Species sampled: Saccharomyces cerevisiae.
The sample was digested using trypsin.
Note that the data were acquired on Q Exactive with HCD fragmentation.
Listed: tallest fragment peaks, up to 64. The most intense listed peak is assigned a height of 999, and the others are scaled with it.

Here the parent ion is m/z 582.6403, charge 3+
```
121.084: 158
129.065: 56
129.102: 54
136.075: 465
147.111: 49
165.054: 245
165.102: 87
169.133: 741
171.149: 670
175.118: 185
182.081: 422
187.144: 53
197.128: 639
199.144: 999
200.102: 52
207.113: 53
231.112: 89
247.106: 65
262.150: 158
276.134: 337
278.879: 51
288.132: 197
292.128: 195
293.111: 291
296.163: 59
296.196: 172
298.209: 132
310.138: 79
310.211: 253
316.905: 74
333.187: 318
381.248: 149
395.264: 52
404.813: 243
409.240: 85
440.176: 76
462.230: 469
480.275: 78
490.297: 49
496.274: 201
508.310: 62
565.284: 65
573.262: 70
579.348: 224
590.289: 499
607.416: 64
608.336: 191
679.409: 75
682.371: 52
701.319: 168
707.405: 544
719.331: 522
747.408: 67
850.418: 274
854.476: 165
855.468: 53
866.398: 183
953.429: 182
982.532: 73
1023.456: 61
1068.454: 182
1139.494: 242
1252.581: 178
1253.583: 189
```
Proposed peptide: VVVPVLADSFEQEASR (confidence 99%)
Mods: none | Formula: C77H124N20O26 | Calculated mass: 1744.8996 Da | Precursor mass error: -0.3 ppm | Matched intensity: 47% | Bond coverage: 14 of 15 | Source protein: ATP-dependent RNA helicase DOB1 (MTR4, P47047) | Location: 76-91 | Species: Saccharomyces cerevisiae | Neutral mass: 1744.899 Da
Labelled peaks: y1 = 175.118; y2 = 262.150; y3 = 333.187; y4 = 462.230; y5 = 590.289; y6 = 719.331; y7 = 866.398; y8 = 953.429; y9 = 1068.454; y10 = 1139.494; y11 = 1252.581; b2 = 199.144; b3 = 298.209; b4 = 395.264; b6 = 607.416; y5-NH3 = 573.262; y6-H2O = 701.319; a2 = 171.149; int(VVP) = 296.196; int(PVL) = 310.211; int(PVLA) = 381.248; int(PVLAD) = 496.274; y11 isotope = 1253.583